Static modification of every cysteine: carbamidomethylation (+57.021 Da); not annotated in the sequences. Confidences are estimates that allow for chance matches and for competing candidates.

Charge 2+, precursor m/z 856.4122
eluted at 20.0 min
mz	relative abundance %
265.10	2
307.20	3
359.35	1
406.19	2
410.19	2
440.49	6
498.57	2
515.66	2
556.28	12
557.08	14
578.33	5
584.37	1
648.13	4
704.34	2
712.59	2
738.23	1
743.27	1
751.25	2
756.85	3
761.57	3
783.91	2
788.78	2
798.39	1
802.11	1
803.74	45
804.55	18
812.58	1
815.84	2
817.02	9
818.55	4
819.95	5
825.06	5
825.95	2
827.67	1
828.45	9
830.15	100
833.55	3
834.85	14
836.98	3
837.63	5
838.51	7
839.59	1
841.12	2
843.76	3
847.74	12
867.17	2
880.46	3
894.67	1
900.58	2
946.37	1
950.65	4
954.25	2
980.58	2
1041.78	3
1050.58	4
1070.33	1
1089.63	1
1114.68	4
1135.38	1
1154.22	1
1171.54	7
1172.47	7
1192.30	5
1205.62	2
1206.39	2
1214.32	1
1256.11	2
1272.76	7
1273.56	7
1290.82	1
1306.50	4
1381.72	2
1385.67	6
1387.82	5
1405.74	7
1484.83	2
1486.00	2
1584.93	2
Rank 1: KVVITGCSECATVCK - confident, 99%
Modifications: only the fixed ones | Chemical formula: C69H122N20O24S3 | Theoretical neutral mass: 1710.8103 Da | Bonds covered: 8 of 14 | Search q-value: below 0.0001 | Measured neutral mass: 1710.810 Da
Fragment annotation: y2 307.20; y3 406.19; b4 440.49; y5 578.33; b8-NH3 828.45; parent-H2O^2 847.74; y10 1171.54; b11 1205.62; y12 1385.67; b13-H2O 1387.82; b13 1405.74; y13 1484.83; y13 isotope 1486.00

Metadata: The sample under study is from Eubacterium limosum. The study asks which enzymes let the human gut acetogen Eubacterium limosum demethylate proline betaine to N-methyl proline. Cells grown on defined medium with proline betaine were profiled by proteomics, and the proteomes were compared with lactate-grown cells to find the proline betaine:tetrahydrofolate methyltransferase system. Sample details: strain: ATCC 8486; material: cells; medium: defined medium with 50 mM proline betaine; treatment: growth substrate proline betaine. Digestion of the proteins employed trypsin. The instrument was Orbitrap Fusion. MS2 resolution: low (0.5 m/z tolerance).